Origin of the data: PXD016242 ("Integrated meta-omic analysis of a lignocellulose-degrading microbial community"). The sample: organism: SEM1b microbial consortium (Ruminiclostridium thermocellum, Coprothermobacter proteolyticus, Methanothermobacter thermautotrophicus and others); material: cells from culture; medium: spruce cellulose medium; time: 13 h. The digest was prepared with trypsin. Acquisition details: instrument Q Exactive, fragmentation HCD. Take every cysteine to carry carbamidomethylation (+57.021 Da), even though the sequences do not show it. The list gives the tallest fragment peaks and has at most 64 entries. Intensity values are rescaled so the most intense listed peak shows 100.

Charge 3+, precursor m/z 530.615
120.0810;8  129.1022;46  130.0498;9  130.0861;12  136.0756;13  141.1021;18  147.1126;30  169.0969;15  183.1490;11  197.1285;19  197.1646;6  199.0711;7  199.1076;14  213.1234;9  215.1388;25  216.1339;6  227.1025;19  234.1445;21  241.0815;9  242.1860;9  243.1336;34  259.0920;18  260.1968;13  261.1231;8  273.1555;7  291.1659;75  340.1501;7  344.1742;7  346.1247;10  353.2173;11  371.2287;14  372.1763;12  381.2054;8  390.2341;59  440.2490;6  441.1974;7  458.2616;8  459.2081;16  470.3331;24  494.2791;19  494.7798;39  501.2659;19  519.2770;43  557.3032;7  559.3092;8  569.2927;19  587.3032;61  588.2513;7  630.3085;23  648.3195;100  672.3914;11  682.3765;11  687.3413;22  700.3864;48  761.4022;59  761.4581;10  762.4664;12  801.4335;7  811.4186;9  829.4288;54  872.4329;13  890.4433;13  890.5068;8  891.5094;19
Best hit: KLESELEIEEVGSK
Certainty: high
Other contenders: nothing close
Chemical formula: C68H116N16O27 | Cleavages seen: 12 of 13 | Protein: Ketol-acid reductoisomerase (NADP(+)) (ilvC, O27491) | Protein positions: 306-319 | Species: Methanothermobacter thermautotrophicus | Precursor neutral mass: 1588.823 Da | Stretches of unproven order: K1-L2
Peak identities:
648.3195 → y6
291.1659 → y3
587.3032 → b5
761.4022 → y7
390.2341 → y4
829.4288 → b7
700.3864 → b6
129.1022 → y1-H2O
519.2770 → y5
243.1336 → LE internal
147.1126 → y1
215.1388 → LE-CO internal
630.3085 → y6-H2O
234.1445 → y2
501.2659 → y5-H2O
569.2927 → b5-H2O
259.0920 → EE internal
459.2081 → LESE internal
371.2287 → b3
890.4433 → y8
872.4329 → y8-H2O
130.0861 → y1-NH3
372.1763 → ELE internal
353.2173 → b3-H2O
682.3765 → b6-H2O
672.3914 → a6
346.1247 → ESE internal
241.0815 → EE-H2O internal
811.4186 → b7-H2O
242.1860 → b2
458.2616 → b4
381.2054 → y7^2
559.3092 → a5
273.1555 → y3-H2O
801.4335 → a7
440.2490 → b4-H2O
216.1339 → y2-H2O